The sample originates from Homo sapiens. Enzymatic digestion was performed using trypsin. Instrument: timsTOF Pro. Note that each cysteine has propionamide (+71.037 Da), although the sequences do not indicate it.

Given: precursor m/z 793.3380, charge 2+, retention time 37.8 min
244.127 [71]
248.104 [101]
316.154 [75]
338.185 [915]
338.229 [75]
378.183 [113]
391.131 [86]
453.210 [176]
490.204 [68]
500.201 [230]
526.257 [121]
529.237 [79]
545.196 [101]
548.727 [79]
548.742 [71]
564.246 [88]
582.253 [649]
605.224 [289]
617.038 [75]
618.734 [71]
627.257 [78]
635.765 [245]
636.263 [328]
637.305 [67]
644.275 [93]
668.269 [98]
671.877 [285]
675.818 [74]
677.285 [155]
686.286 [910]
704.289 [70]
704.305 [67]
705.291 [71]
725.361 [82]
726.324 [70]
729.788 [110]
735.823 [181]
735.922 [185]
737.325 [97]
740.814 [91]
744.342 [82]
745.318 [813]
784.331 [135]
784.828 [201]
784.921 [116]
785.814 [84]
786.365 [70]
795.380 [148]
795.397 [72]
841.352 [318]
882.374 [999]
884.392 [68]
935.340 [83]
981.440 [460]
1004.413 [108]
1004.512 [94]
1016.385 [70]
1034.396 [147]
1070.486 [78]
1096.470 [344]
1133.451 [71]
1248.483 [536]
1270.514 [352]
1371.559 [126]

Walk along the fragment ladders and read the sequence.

Converting the precursor at m/z 793.3380 (2+) to neutral mass gives 1584.661 Da.

y series, read from the C-terminus, starting from water plus a proton (19.018):
y2 338.185: +319.167 = a mass that would fit R + Y
y3 453.210: +115.025 = maybe D
y4 582.253: +129.043 = E
y5 745.318: +163.065 = Y
y6 882.374: +137.056 = H
y7 981.440: +99.066 = V
y8 1096.470: +115.030 = D
y9 1270.514: +174.044 = C(+71.04)
y10 1371.559: +101.045 = T
The whole peptide (MH+) lies 214.11 above the last y ion, matching a mass that would fit D + V

b ions in order from the N-terminus, measured from a proton (1.007):
b(n) 316.154: +315.147 = residues not identified by this step
b(n) 490.204: +174.050 = C(+71.04)
b(n) 605.224: +115.020 = D
b(n) 704.289: +99.065 = V
b(n) 841.352: +137.063 = H
b(n) 1004.413: +163.061 = Y
b(n) 1133.451: +129.038 = E
b(n) 1248.483: +115.032 = maybe D
Last b ion to MH+ minus water: 319.18 = a mass that would fit R + Y

Combined: <gap 214.11>TCDVHYE<gap 115.032><gap 319.167>. These steps give only the mass of each gap.

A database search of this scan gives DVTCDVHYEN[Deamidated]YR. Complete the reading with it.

DV weighs 214.095, for the gap of 214.11.
N[Deamidated] weighs 115.027, for the gap of 115.032.
YR weighs 319.164, for the gap of 319.167.
The peptide's calculated mass is 1584.651 Da.

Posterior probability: 0.99
Fragment annotation: b3 at 316.154 | y2 at 338.185 | TCD internal at 391.131 | y3 at 453.210 | b4 at 490.204 | VHYE internal at 529.237 | HYEN[Deamidated] internal at 545.196 | y8(2+) at 548.742 | y4-H2O at 564.246 | y4 at 582.253 | b5 at 605.224 | y9-NH3(2+) at 627.257 | y9(2+) at 635.765 | y9(2+) 13C at 636.263 | y10-H2O(2+) at 677.285 | y10(2+) at 686.286 | b6 at 704.289 | y11(2+) at 735.823 | y5 at 745.318 | prec-H2O(2+) at 784.331 | prec-NH3(2+) at 784.828 | b7 at 841.352 | y6 at 882.374 | y7 at 981.440 | b8 at 1004.413 | y8 at 1096.470 | b9 at 1133.451 | b10 at 1248.483 | y9 at 1270.514 | y10 at 1371.559